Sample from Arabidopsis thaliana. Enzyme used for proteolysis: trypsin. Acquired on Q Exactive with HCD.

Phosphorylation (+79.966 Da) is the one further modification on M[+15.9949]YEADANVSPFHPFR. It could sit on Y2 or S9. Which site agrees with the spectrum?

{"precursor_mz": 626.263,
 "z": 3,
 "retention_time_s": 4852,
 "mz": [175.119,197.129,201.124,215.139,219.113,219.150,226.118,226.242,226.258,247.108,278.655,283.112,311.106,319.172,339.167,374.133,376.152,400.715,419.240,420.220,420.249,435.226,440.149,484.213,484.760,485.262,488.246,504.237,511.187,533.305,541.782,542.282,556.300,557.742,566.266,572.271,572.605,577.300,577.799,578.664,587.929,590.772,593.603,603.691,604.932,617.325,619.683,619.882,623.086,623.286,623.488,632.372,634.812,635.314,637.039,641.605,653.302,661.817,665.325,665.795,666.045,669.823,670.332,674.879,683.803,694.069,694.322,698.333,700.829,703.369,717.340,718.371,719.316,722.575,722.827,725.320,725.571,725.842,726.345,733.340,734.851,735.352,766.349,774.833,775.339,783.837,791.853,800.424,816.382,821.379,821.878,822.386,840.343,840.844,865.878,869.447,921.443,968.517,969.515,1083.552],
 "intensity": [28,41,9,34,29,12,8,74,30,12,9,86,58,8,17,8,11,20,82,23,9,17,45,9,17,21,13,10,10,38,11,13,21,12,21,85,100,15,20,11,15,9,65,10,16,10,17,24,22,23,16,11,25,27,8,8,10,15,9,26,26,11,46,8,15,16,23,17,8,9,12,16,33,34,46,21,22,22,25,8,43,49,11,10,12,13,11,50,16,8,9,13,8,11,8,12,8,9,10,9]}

A modification at S9 accounts for b2 at 311.106, b3 at 440.149 and y12^2+ at 719.316, whereas one at Y2 does not. The location is S9: M[+15.9949]YEADANVS[+79.9663]PFHPFR.

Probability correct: 99%
Annotated peaks:
  175.12 y1
  247.11 b2-CH4SO
  278.66 y4^2+
  283.11 a2
  311.11 b2
  376.15 b3-CH4SO
  400.72 y6^2+
  419.24 y3
  435.23 y7-H3PO4^2+
  440.15 b3
  484.21 y7^2+
  484.76 y8-H3PO4^2+
  485.26 y8-H3PO4^2+ 13C
  511.19 b4
  541.78 y9-H3PO4^2+
  542.28 y9-H3PO4^2+ 13C
  556.30 y4
  577.30 y10-H3PO4^2+
  577.80 y10-H3PO4^2+ 13C
  590.77 y9^2+
  593.60 precursor-H3PO4^3+
  604.93 precursor-CH4SO^3+
  634.81 y11-H3PO4^2+
  635.31 y11-H3PO4^2+ 13C
  670.33 y12-H3PO4^2+
  683.80 y11^2+
  703.37 y5
  719.32 y12^2+
  734.85 y13-H3PO4^2+
  735.35 y13-H3PO4^2+ 13C
  774.83 y13-H2O^2+
  775.34 y13-H2O^2+ 13C
  783.84 y13^2+
  800.42 y6
  816.38 y14-H3PO4^2+
  869.45 y7-H3PO4
  968.52 y8-H3PO4
  969.52 y8-H3PO4 13C